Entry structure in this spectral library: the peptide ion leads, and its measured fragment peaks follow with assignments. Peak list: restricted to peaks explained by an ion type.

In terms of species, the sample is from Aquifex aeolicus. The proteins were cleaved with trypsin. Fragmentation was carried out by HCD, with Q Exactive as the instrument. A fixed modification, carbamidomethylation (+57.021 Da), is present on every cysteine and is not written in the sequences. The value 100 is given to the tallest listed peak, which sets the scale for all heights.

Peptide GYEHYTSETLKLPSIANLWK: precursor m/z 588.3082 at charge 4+
* 157.134 -> 8 IA-CO internal
* 159.092 -> 44 imm. W
* 185.092 -> 9 PS internal
* 185.128 -> 9 IA internal
* 186.088 -> 15 AN internal
* 187.144 -> 10 TL-CO internal
* 193.097 -> 46 a2
* 200.140 -> 13 NL-CO internal
* 201.123 -> 11 SI internal
* 215.138 -> 9 TL internal
* 228.135 -> 8 NL internal
* 242.186 -> 11 LK internal
* 267.107 -> 10 EH internal
* 299.171 -> 24 IAN internal
* 333.192 -> 53 y2
* 446.277 -> 22 y3
* 456.317 -> 11 TLKL internal
* 485.251 -> 9 ANLW internal
* 487.193 -> 17 b4
* 543.294 -> 15 y4-NH3
* 560.321 -> 48 y4
* 585.357 -> 8 y10 2+
* 622.260 -> 9 a5
* 631.357 -> 100 y5
* 650.252 -> 16 b5
* 702.844 -> 12 b12-H2O 2+
* 711.847 -> 31 b12 2+
* 712.346 -> 36 b12 2+ M+1
* 751.299 -> 16 b6
* 794.888 -> 25 b14-H2O 2+
* 803.889 -> 29 b14 2+
* 831.466 -> 10 y7
* 838.344 -> 10 b7
* 928.524 -> 43 y8
* 967.374 -> 13 b8
* 1041.604 -> 16 y9
* 1050.415 -> 10 b9-H2O
* 1068.424 -> 13 b9
* 1163.502 -> 15 b10-H2O
* 1181.498 -> 25 b10
Confidence in the match: 99%

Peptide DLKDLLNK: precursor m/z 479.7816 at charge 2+
* 200.140 -> 17 LN-CO internal
* 201.123 -> 100 a2
* 228.135 -> 5 LN internal
* 229.118 -> 21 b2
* 244.130 -> 12 y2-NH3
* 261.156 -> 16 y2
* 357.214 -> 19 b3
* 365.727 -> 17 y6 2+
* 422.269 -> 20 y7 2+
* 470.298 -> 6 y4-NH3
* 487.327 -> 9 y4
* 585.328 -> 16 b5
* 602.350 -> 31 y5
* 698.409 -> 8 b6
* 730.446 -> 33 y6
Confidence in the match: 99%

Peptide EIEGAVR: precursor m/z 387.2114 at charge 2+
* 158.092 -> 19 y1-NH3
* 175.119 -> 100 y1
* 215.139 -> 60 a2
* 225.124 -> 14 b2-H2O
* 257.142 -> 20 y5-H2O 2+
* 274.187 -> 62 y2
* 345.224 -> 12 y3
* 385.219 -> 14 y4-NH3
* 513.277 -> 9 y5-H2O
* 514.262 -> 68 y5-NH3
* 531.289 -> 86 y5
Confidence in the match: 85%

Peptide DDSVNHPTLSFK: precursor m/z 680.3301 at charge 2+
* 203.066 -> 9 a2
* 231.061 -> 23 b2
* 252.110 -> 8 NH internal
* 290.098 -> 6 a3
* 294.180 -> 22 y2
* 300.082 -> 30 b3-H2O
* 318.092 -> 33 b3
* 381.212 -> 28 y3
* 399.151 -> 16 b4-H2O
* 417.160 -> 7 b4
* 472.253 -> 10 y8 2+
* 494.297 -> 10 y4
* 513.195 -> 5 b5-H2O
* 521.787 -> 6 y9 2+
* 531.207 -> 5 b5
* 565.303 -> 30 y10 2+
* 595.346 -> 9 y5
* 622.818 -> 12 y11 2+
* 640.270 -> 22 a6
* 650.246 -> 5 b6-H2O
* 668.265 -> 34 b6
* 671.328 -> 13 precursor-H2O 2+
* 671.822 -> 22 precursor-NH3 2+
* 674.388 -> 10 y6-H2O
* 692.397 -> 100 y6
* 811.451 -> 7 y7-H2O
* 829.455 -> 30 y7
* 848.350 -> 5 b8-H2O
* 943.502 -> 34 y8
* 951.451 -> 6 a9
* 961.442 -> 6 b9-H2O
* 962.405 -> 4 b9-NH3
* 979.454 -> 13 b9
* 1042.562 -> 6 y9
* 1048.465 -> 17 b10-H2O
* 1066.485 -> 15 b10
* 1195.537 -> 8 b11-H2O
* 1213.560 -> 7 b11
Confidence in the match: 99%

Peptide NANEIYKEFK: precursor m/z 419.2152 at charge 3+
* 158.092 -> 56 a2
* 169.060 -> 49 b2-NH3
* 186.088 -> 18 b2
* 267.651 -> 18 y4-NH3 2+
* 276.166 -> 28 y4 2+
* 294.180 -> 86 y2
* 315.129 -> 19 ANE internal
* 357.694 -> 100 y5 2+
* 405.215 -> 27 y3-H2O
* 423.224 -> 46 y3
* 469.751 -> 57 y7-H2O 2+
* 535.780 -> 17 y8 2+
* 551.322 -> 47 y4
* 571.301 -> 20 y9 2+
* 714.383 -> 56 y5
* 827.466 -> 23 y6
* 956.510 -> 25 y7
Confidence in the match: 99%